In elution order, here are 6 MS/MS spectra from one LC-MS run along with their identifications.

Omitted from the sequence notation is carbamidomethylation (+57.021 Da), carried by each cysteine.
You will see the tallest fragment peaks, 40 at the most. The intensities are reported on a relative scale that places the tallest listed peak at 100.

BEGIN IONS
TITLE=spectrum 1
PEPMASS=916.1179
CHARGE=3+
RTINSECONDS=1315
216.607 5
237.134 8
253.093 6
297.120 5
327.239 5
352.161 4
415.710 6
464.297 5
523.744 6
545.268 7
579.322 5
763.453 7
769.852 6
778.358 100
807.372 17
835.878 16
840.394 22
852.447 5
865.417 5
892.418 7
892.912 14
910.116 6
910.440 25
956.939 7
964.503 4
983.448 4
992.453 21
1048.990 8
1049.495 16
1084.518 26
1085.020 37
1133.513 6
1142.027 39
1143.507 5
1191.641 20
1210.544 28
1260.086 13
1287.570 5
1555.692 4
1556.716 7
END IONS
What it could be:
* KVVHDAIAEIDGVHSESEGEEPSRR 99%
Theoretical neutral mass: 2745.3318 Da; Backbone bonds with an ion: 12 of 24; Protein's organism: Frankia alni; Measured neutral mass: 2745.332 Da
Peak annotations:
y7++: 415.71
y9++: 523.74
y14: 1555.69
y14++: 778.36
y15++: 835.88
y16++: 892.42
y17++: 956.94
y18++: 992.45
y19++: 1048.99
y20++: 1084.52
y21++: 1142.03
y22++: 1210.54
y22+++: 807.37
y23++: 1260.09
y23+++: 840.39
b3: 327.24
b4: 464.30
b5: 579.32
b7: 763.45
b11: 1191.64
y14-NH3++: 769.85
y18-H2O++: 983.45
y21-NH3++: 1133.51
p-H2O+++: 910.12
p-NH3+++: 910.44
int VH: 237.13
int HD: 253.09
int VHD: 352.16
y16++ M+1: 892.91
y19++ M+1: 1049.50
y20++ M+1: 1085.02

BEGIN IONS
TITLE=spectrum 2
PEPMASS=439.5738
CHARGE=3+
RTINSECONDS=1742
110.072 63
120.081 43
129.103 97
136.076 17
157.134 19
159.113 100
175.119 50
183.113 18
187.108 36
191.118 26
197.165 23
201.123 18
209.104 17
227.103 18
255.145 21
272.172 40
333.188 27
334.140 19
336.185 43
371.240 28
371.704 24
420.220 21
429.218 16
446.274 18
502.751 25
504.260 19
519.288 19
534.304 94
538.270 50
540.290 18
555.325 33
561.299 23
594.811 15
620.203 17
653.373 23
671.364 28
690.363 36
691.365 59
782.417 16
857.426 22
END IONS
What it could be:
* KIAFDAHYVPR 99%
Theoretical neutral mass: 1315.7037 Da; Backbone bonds with an ion: 10 of 10; Protein's organism: Frankia alni; Measured neutral mass: 1315.700 Da
Peak annotations:
y1: 175.12
y2: 272.17
y3: 371.24
y4: 534.30
y5: 671.36
y5++: 336.19
y6++: 371.70
y7: 857.43
y7++: 429.22
y8++: 502.75
y9++: 538.27
y10++: 594.81
y2-NH3: 255.15
int AH: 209.10
int AFD: 334.14
H immonium: 110.07
F immonium: 120.08
Y immonium: 136.08

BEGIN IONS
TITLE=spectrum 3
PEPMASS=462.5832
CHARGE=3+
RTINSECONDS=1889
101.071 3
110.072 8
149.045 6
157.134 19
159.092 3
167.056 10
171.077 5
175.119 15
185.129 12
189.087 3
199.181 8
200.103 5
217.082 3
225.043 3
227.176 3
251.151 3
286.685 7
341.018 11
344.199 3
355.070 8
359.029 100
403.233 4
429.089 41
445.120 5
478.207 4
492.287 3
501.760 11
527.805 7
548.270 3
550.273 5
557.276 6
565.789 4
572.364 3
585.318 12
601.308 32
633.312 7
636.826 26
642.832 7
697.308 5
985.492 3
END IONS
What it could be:
* LAAQWEDIQRR 99%
Theoretical neutral mass: 1384.7211 Da; Backbone bonds with an ion: 7 of 10; Protein's organism: Frankia alni; Measured neutral mass: 1384.728 Da
Peak annotations:
y1: 175.12
y4: 572.36
y4++: 286.69
y5++: 344.20
y7++: 501.76
y8++: 565.79
y9++: 601.31
y10++: 636.83
b2: 185.13
y7-NH3: 985.49
y8-NH3++: 557.28
a2: 157.13
Q immonium: 101.07
W immonium: 159.09

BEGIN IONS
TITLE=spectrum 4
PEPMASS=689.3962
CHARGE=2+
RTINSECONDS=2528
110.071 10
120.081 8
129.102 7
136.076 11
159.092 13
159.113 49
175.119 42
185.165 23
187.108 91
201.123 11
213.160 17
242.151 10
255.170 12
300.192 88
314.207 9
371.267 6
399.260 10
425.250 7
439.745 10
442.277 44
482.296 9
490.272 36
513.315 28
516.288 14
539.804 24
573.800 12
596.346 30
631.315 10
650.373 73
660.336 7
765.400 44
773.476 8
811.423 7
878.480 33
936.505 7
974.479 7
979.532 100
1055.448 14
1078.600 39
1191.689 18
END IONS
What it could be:
* SVLVTLDHAPGLR 99%
Theoretical neutral mass: 1376.7776 Da; Backbone bonds with an ion: 9 of 12; Protein's organism: Frankia alni; Measured neutral mass: 1376.778 Da
Peak annotations:
y1: 175.12
y4: 442.28
y5: 513.32
y6: 650.37
y7: 765.40
y8: 878.48
y8++: 439.75
y9: 979.53
y9++: 490.27
y10: 1078.60
y10++: 539.80
y11: 1191.69
y11++: 596.35
b2: 187.11
b3: 300.19
b4: 399.26
y4-NH3: 425.25
b5-H2O: 482.30
a2: 159.11
a4: 371.27
int VL-CO: 185.17
int VT: 201.12
int VL: 213.16
int LVT: 314.21
H immonium: 110.07

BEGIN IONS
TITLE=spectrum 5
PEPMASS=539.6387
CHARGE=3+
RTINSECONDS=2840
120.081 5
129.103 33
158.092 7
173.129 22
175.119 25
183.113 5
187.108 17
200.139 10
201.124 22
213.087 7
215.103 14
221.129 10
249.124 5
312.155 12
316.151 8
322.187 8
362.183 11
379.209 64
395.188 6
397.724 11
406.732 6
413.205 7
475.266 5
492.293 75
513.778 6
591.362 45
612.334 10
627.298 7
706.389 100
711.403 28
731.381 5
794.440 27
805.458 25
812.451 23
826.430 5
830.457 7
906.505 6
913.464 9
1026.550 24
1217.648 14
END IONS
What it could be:
* LSAKPDVTVDVIGFR 99%
Theoretical neutral mass: 1615.8934 Da; Backbone bonds with an ion: 11 of 14; Protein's organism: Frankia alni; Measured neutral mass: 1615.894 Da
Peak annotations:
y1: 175.12
y2: 322.19
y3: 379.21
y4: 492.29
y5: 591.36
y6: 706.39
y7: 805.46
y8: 906.51
y11: 1217.65
b2: 201.12
b6: 612.33
b7: 711.40
b8: 812.45
b8++: 406.73
b10: 1026.55
b10++: 513.78
y1-NH3: 158.09
y3-NH3: 362.18
y4-NH3: 475.27
b2-H2O: 183.11
b8-H2O: 794.44
b8-H2O++: 397.72
a2: 173.13
int DV-CO: 187.11
int AK: 200.14
int PD: 213.09
int DV: 215.10
int PDV: 312.16
int DVT: 316.15
int PDVT: 413.21
int PDVTVD: 627.30
F immonium: 120.08

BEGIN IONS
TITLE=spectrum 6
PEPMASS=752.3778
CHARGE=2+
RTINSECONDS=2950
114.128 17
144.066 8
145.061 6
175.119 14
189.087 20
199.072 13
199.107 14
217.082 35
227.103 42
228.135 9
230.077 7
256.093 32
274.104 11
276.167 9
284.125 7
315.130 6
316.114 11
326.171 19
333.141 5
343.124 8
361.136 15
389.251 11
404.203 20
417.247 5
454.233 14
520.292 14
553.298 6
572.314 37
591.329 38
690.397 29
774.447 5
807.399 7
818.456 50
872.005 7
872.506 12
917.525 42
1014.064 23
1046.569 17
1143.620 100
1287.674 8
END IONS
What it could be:
* DTGSPEVQVAMLTR 99%
Theoretical neutral mass: 1502.7399 Da; Backbone bonds with an ion: 12 of 13; Protein's organism: Frankia alni; Measured neutral mass: 1502.741 Da
Peak annotations:
y1: 175.12
y2: 276.17
y3: 389.25
y4: 520.29
y5: 591.33
y6: 690.40
y7: 818.46
y8: 917.53
y9: 1046.57
y10: 1143.62
y10++: 572.31
y12: 1287.67
b2: 217.08
b3: 274.10
b4: 361.14
b2-H2O: 199.07
b3-H2O: 256.09
b4-H2O: 343.12
a2: 189.09
a4: 333.14
int GS: 145.06
int PE-CO: 199.11
int PE: 227.10
int VQ: 228.14
int PEV: 326.17
int PEVQ: 454.23
int PEVQV: 553.30

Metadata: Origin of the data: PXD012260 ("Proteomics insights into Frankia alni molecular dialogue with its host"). The sample is from Frankia alni ACN14a. Sample conditions: strain: ACN14a. The proteins were cleaved with trypsin. Measurements were performed with Q Exactive as the instrument.